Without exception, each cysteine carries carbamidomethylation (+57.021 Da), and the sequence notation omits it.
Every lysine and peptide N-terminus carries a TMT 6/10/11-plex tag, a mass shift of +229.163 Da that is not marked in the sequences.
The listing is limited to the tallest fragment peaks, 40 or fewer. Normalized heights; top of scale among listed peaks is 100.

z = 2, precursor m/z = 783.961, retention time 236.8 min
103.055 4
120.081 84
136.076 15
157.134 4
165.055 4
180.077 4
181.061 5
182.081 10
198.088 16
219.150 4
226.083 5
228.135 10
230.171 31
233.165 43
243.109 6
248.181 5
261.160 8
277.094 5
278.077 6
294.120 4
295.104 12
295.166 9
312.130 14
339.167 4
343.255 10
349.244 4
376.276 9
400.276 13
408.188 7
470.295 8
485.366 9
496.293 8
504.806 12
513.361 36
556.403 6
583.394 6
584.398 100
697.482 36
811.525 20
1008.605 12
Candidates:
* LGLALNQSVFLY (high)
Modifications: only the fixed ones
Elemental formula: C72[13C]4H120N15[15N]O19
Calculated monoisotopic mass: 1565.9020 Da
Cleavages seen: 8 of 11
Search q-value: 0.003
Neutral mass: 1565.907 Da
Stretches of unproven order: Q7-F10
Fragment annotation: 584.398 is b4; 120.081 is F immonium; 233.165 is int FL-CO; 513.361 is b3; 697.482 is b5; 230.171 is tag ion; 811.525 is b6; 136.076 is Y immonium; 400.276 is b2; 1008.605 is b8-H2O; 343.255 is b1; 182.081 is y1; 228.135 is int LN; 295.166 is y2; 485.366 is a3; 261.160 is int FL; 556.403 is a4; 243.109 is int NQ

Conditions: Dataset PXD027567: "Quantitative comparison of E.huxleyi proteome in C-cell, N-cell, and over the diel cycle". The specimen is from Emiliania huxleyi. Proteins were subjected to digestion with trypsin. Which instrument and fragmentation? Q Exactive HF and HCD.